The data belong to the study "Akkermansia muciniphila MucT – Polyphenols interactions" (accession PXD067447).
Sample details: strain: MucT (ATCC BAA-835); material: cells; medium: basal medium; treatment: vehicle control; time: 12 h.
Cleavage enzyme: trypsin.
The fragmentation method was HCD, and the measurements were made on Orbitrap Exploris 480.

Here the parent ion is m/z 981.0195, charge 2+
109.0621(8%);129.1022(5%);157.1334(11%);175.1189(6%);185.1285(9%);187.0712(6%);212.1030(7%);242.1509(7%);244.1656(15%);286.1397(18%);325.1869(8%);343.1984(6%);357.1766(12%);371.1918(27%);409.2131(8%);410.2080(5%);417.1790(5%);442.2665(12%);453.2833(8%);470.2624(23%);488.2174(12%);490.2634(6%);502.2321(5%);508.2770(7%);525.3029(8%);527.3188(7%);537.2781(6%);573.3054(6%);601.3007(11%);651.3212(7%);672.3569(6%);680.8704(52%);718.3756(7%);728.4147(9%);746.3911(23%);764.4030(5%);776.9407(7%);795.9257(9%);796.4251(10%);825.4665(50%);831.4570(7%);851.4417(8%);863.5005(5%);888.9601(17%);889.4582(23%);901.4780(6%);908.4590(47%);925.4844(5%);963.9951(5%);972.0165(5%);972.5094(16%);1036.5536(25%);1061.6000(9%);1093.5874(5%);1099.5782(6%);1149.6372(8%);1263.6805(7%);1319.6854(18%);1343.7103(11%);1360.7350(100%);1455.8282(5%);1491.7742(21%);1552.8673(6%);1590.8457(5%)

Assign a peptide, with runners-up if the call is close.
AIGEVMPNLKGSLNGASFR
Confidence: near certain

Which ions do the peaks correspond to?
y13 at 1360.74 | y13++ at 680.87 | y9 at 908.46 | b4 at 371.19 | y10 at 1036.55 | y14++ at 746.39 | y17++ isotope at 889.46 | b5 at 470.26 | y14 at 1491.77 | int GEV at 286.14 | y17++ at 888.96 | p-NH3++ at 972.51 | a5 at 442.27 | a2 at 157.13 | b6 at 601.30 | y13-NH3 at 1343.71 | y15++ isotope at 796.43 | y15++ at 795.93 | b2 at 185.13 | y11 at 1149.64 | int PNLK at 453.28 | int PNL at 325.19 | y8 at 851.44 | y6 at 651.32 | y12 at 1263.68 | b3 at 242.15 | int PN at 212.10 | y13-NH3++ at 672.36 | int GE at 187.07 | y5 at 537.28 | a6 at 573.31 | y1 at 175.12 | a4 at 343.20 | y7 at 764.40 | b9 at 925.48 | p-H2O++ at 972.02 | int GEVM at 417.18 | y15 at 1590.85

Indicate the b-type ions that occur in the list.
b2, b3, b4, b5, b6 and b9.

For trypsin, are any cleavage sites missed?
1, on the C-terminal side of K10.

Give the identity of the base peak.
m/z: 1360.7350 | Ion: y13 | Description: the last 13 residues (PNLKGSLNGASFR), charge 1+

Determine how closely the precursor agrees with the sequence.
m/z (calc) = 981.0173; error = +2.3 ppm.